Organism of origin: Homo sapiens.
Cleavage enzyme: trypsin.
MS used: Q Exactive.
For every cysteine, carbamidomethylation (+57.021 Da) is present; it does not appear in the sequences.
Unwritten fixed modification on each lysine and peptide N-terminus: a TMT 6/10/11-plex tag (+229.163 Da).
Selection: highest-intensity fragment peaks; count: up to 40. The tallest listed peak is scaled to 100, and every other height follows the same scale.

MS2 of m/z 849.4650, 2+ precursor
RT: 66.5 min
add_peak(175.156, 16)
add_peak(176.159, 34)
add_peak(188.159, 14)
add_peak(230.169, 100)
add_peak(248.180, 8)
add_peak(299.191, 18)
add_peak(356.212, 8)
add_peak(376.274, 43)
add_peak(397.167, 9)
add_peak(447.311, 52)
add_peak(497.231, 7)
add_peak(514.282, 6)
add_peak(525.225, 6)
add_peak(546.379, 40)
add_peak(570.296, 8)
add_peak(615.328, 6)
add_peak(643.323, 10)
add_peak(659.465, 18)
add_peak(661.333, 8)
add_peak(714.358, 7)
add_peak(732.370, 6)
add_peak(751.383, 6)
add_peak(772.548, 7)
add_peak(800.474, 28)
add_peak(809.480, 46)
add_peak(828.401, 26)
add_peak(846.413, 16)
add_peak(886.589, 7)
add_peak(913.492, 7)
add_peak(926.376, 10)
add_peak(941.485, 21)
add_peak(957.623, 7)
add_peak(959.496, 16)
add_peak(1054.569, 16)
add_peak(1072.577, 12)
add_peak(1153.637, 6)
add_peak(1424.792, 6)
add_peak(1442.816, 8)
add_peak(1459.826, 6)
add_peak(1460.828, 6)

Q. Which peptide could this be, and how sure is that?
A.
  S(ph)GASEANLIVAK: very high, 99%

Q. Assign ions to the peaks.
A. 230.169 -> cleaved tag, 356.212 -> b2-H3PO4, 376.274 -> y1, 397.167 -> b1, 447.311 -> y2, 497.231 -> a3, 514.282 -> b4-H3PO4, 525.225 -> b3, 546.379 -> y3, 643.323 -> b5-H3PO4, 659.465 -> y4, 714.358 -> b6-H3PO4, 772.548 -> y5, 800.474 -> prec-H3PO4^2+, 828.401 -> b7-H3PO4, 886.589 -> y6, 926.376 -> b7, 941.485 -> b8-H3PO4, 957.623 -> y7, 1054.569 -> b9-H3PO4, 1153.637 -> b10-H3PO4

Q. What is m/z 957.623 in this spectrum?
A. The m/z 957.623 peak is y7, meaning the last 7 residues (ANLIVAK), charge 1+.

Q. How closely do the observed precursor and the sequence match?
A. A theoretical m/z of 849.4656 puts the error at -0.7 ppm.

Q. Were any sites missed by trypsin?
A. Missed cleavages: none.

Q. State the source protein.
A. Proliferation marker protein Ki-67 (MKI67, P46013), residues 648 to 659.